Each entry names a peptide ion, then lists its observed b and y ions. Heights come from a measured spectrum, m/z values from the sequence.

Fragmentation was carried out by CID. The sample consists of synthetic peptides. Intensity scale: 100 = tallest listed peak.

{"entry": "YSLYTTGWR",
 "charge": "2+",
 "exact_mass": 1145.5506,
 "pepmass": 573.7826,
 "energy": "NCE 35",
 "masses": [175.119, 251.103, 361.198, 364.187, 418.220, 448.735, 519.267, 527.250, 620.315, 628.298, 729.345, 783.378, 786.367, 896.462, 972.446, 983.495],
 "heights": [4, 23, 10, 15, 29, 20, 33, 24, 98, 9, 5, 100, 2, 76, 4, 10],
 "ann": ["y1", "b2", "y2", "b3", "y3", "y7(2+)", "y4", "b4", "y5", "b5", "b6", "y6", "b7", "y7", "b8", "y8"]}

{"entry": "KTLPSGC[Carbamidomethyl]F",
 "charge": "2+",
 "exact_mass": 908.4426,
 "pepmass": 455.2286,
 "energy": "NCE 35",
 "masses": [166.086, 230.150, 326.117, 343.234, 372.689, 383.138, 440.287, 470.170, 527.319, 567.223, 584.340, 680.307, 744.371],
 "heights": [11, 5, 5, 66, 6, 5, 8, 4, 5, 100, 4, 10, 30],
 "ann": ["y1", "b2", "y2", "b3", "b7(2+)", "y3", "b4", "y4", "b5", "y5", "b6", "y6", "b7"]}

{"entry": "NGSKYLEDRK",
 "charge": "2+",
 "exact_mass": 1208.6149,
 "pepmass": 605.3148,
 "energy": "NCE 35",
 "masses": [259.104, 275.635, 303.214, 387.199, 396.698, 412.219, 418.241, 454.211, 476.267, 519.783, 532.262, 547.283, 548.293, 550.262, 660.367, 663.346, 792.389, 823.431, 907.416, 951.526, 1063.517, 1095.579],
 "heights": [7, 7, 64, 10, 2, 5, 52, 5, 29, 62, 98, 29, 50, 26, 43, 14, 31, 100, 52, 17, 19, 2],
 "ann": ["b3", "b5(2+)", "y2", "b4", "b7(2+)", "y6(2+)", "y3", "b8(2+)", "y7(2+)", "y8(2+)", "b9(2+)", "y4", "y9(2+)", "b5", "y5", "b6", "b7", "y6", "b8", "y7", "b9", "y9"]}

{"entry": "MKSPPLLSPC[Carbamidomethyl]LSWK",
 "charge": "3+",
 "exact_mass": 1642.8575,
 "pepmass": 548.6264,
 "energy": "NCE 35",
 "masses": [260.143, 327.686, 333.192, 347.175, 384.228, 395.699, 420.224, 427.744, 439.215, 444.228, 476.270, 495.758, 533.308, 600.826, 612.828, 649.352, 654.364, 656.344, 692.868, 693.339, 749.383, 756.916, 767.448, 790.392, 854.480, 877.424, 990.508],
 "heights": [8, 11, 4, 5, 38, 100, 6, 43, 78, 2, 3, 16, 5, 1, 4, 1, 19, 7, 8, 15, 10, 5, 33, 76, 27, 36, 5],
 "ann": ["b2", "b6(2+)", "y2", "b3", "b7(2+)", "y6(2+)", "y3", "b8(2+)", "y7(2+)", "b4", "b9(2+)", "y8(2+)", "y4", "y10(2+)", "b11(2+)", "y11(2+)", "b6", "b12(2+)", "y12(2+)", "y5", "b13(2+)", "y13(2+)", "b7", "y6", "b8", "y7", "y8"]}

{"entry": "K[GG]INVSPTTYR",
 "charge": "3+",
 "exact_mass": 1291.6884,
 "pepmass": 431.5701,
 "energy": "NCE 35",
 "masses": [175.119, 285.174, 319.169, 328.690, 338.182, 356.229, 362.685, 377.216, 412.219, 439.230, 469.241, 470.272, 478.264, 540.278, 559.796, 569.341, 637.330, 656.373, 724.362],
 "heights": [1, 4, 95, 100, 3, 4, 12, 3, 18, 5, 6, 7, 1, 8, 1, 54, 77, 47, 1],
 "ann": ["y1", "b4(2+)", "y5(2+)", "b5(2+)", "y2", "b2", "y6(2+)", "b6(2+)", "y7(2+)", "y3", "y8(2+)", "b3", "b8(2+)", "y4", "b9(2+)", "b4", "y5", "b5", "y6"]}

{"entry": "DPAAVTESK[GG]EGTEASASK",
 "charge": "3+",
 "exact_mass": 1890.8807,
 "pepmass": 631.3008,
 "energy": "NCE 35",
 "masses": [213.087, 234.145, 284.124, 305.182, 347.174, 355.161, 392.214, 440.206, 454.230, 463.251, 507.249, 555.277, 561.275, 571.770, 592.294, 600.281, 604.791, 650.804, 669.313, 684.320, 693.341, 715.326, 719.836, 750.363, 769.371, 771.352, 794.360, 804.889, 840.408, 873.395, 879.405, 888.934, 1013.490, 1208.575],
 "heights": [7, 2, 28, 2, 2, 37, 6, 2, 36, 10, 5, 14, 11, 9, 11, 6, 26, 5, 14, 7, 9, 2, 100, 30, 69, 8, 1, 41, 22, 2, 16, 1, 2, 1],
 "ann": ["b2", "y2", "b3", "y3", "y7(2+)", "b4", "y4", "y9(2+)", "b5", "y5", "b9(2+)", "b6", "y10(2+)", "b10(2+)", "y6", "b11(2+)", "y11(2+)", "b12(2+)", "y12(2+)", "b7", "y7", "b13(2+)", "y13(2+)", "y8", "y14(2+)", "b8", "b15(2+)", "y15(2+)", "y16(2+)", "b17(2+)", "y9", "y17(2+)", "b9", "y11"]}

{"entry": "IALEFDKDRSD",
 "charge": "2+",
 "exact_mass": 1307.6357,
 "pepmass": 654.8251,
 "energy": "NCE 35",
 "masses": [185.128, 298.213, 368.167, 377.178, 409.226, 427.255, 441.701, 492.205, 506.223, 544.790, 562.765, 574.324, 588.306, 598.283, 620.300, 689.350, 735.327, 817.445, 882.395, 932.472, 1011.438, 1124.522, 1175.605, 1195.559],
 "heights": [1, 6, 3, 17, 2, 6, 16, 15, 13, 23, 100, 49, 65, 42, 37, 8, 32, 2, 57, 12, 29, 13, 2, 2],
 "ann": ["b2", "b3", "y6(2+)", "y3", "b7(2+)", "b4", "y7(2+)", "y4", "y8(2+)", "b9(2+)", "y9(2+)", "b5", "b10(2+)", "y10(2+)", "y5", "b6", "y6", "b7", "y7", "b8", "y8", "y9", "b10", "y10"]}